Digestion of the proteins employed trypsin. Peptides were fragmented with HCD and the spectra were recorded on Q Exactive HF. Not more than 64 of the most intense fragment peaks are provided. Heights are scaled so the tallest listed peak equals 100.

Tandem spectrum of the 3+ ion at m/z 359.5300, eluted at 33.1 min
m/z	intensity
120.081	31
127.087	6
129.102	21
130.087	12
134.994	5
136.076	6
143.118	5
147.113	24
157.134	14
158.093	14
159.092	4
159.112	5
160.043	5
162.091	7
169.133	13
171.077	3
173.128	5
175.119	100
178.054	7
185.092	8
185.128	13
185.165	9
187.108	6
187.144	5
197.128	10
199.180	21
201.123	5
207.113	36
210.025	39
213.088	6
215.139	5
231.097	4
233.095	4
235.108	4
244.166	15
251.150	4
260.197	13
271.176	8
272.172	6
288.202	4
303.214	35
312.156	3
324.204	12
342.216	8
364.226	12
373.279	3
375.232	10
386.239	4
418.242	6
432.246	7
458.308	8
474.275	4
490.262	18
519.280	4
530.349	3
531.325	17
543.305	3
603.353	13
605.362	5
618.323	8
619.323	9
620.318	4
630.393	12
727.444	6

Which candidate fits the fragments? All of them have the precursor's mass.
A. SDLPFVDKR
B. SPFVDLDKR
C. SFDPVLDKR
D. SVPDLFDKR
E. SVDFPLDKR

Candidate C.

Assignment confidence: 99%
Interpreted peaks: 120.081 immonium F, 158.093 y1-17, 175.119 y1, 207.113 a2, 235.108 b2, 303.214 y2, 312.156 DPV internal, 364.226 y6^2+, 418.242 y3, 531.325 y4, 630.393 y5, 727.444 y6